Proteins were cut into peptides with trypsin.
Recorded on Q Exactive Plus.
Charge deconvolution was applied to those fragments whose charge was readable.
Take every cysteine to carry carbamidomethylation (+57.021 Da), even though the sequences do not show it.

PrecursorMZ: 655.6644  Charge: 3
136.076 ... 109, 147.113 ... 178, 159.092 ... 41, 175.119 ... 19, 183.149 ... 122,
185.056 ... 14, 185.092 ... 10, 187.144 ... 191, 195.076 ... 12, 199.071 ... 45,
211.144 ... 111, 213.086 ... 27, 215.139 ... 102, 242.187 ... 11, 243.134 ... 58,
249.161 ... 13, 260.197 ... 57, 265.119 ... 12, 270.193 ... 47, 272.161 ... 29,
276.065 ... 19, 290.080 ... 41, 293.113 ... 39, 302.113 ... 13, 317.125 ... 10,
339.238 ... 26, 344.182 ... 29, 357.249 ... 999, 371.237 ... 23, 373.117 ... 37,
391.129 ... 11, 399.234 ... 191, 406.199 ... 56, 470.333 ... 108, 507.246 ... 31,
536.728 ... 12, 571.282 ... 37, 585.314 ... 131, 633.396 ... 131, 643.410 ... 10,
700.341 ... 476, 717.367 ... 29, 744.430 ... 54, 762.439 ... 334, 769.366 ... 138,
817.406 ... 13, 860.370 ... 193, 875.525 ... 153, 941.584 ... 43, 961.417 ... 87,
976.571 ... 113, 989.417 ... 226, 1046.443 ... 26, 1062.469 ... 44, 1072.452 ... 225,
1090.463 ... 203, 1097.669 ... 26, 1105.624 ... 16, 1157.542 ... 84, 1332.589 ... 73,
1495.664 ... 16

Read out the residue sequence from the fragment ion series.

Since the precursor at m/z 655.6644 has charge 3+, its neutral mass is 1963.971 Da.

y ions read from the C-terminal end; the starting point is water plus a proton (19.018):
y1 147.113: +128.095 = K
y2 260.197: +113.084 = L/I
y3 357.249: +97.052 = P
y4 470.333: +113.084 = L/I
y5 633.396: +163.063 = Y
y6 762.439: +129.043 = E
y7 875.525: +113.086 = L/I
y8 976.571: +101.046 = T
y9 1105.624: +129.053 = E
Step from the final y ion to the whole peptide (MH+): 859.35 = residues left unassigned

b series, read from the N-terminus, starting from a proton (1.007):
b2 270.193: +269.186 = a gap consistent with L/I + R
b3 399.234: +129.041 = E
b4 585.314: +186.080 = W
b5 700.341: +115.027 = D
b6 860.370: +160.029 = C(+57.02)
b7 989.417: +129.047 = E
b8 1090.463: +101.046 = T
b10 1332.589: +242.126 = a gap consistent with E + L/I, or K + N
b11 1495.664: +163.075 = Y

What the steps support is [269.186 Da]EWDCETLEYLPLK; they leave the rest open. Each L may be isoleucine.

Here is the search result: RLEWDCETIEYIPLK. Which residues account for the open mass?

269.186 = RL (calculated 269.185)
Total: 1963.971 Da calculated, 1963.971 Da from the precursor.

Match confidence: secure
Peaks accounted for:
147.113 → y1
260.197 → y2
357.249 → y3
470.333 → y4
633.396 → y5
762.439 → y6
875.525 → y7
976.571 → y8
1105.624 → y9
270.193 → b2
399.234 → b3
585.314 → b4
700.341 → b5
860.370 → b6
989.417 → b7
1090.463 → b8
1332.589 → b10
1495.664 → b11
242.187 → y2-H2O
339.238 → y3-H2O
744.430 → y6-H2O
1072.452 → b8-H2O
536.728 → b8-H2O^2
371.237 → a3
961.417 → a7
1062.469 → a8
183.149 → int(IP-CO)
187.144 → int(TI-CO)
211.144 → int(IP)
215.139 → int(TI)
243.134 → int(LE)
265.119 → int(EY-CO)
276.065 → int(DC)
290.080 → int(CE)
293.113 → int(EY)
302.113 → int(WD)
344.182 → int(ETI)
373.117 → int(CET-H2O)
391.129 → int(CET)
406.199 → int(IEY)
507.246 → int(TIEY)
136.076 → immonium Y
159.092 → immonium W